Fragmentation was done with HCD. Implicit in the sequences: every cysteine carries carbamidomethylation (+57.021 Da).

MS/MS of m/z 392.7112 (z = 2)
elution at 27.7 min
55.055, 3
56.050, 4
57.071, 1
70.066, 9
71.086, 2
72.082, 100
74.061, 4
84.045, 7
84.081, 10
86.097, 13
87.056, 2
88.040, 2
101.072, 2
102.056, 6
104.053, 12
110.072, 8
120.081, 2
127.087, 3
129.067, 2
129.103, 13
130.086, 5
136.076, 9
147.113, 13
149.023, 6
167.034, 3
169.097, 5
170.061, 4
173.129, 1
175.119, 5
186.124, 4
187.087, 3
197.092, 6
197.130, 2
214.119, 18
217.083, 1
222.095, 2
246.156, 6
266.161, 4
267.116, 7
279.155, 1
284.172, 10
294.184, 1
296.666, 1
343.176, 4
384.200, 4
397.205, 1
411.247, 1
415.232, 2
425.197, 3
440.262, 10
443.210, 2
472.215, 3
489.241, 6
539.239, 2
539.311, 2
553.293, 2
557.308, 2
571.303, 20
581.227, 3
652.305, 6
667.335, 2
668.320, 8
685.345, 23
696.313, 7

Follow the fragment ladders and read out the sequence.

The 2+ precursor at m/z 392.7112 corresponds to a neutral mass of 783.408 Da.

y ions, from the C-terminus, starting at water plus a proton (19.018):
y1 147.113: +128.095 = K
y2 284.172: +137.059 = H
y 440.262: +156.090 = maybe R, or G + V; order not shown
y 571.303: +131.041 = M
y 685.345: +114.042 = N
Between the last y ion and the whole peptide (MH+): 99.07 = V

Result: VNM[156.090 Da]HK, incomplete where a mass is shown.

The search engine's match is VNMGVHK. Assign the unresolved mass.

The gap of 156.090 is GV, calculated 156.090.
Its calculated mass is 783.406 Da, and the precursor gives 783.408.

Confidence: 99%
Annotated peaks:
72.082 immonium V
84.081 immonium K-NH3
87.056 immonium N
104.053 immonium M
110.072 immonium H
129.103 y1-H2O
130.086 y1-NH3
147.113 y1
186.124 a2
197.092 b2-NH3
214.119 b2
266.161 y2-H2O
284.172 y2
343.176 y6++
384.200 precursor-NH3++
425.197 int(MGVH)
440.262 y4
571.303 y5
668.320 y6-NH3
685.345 y6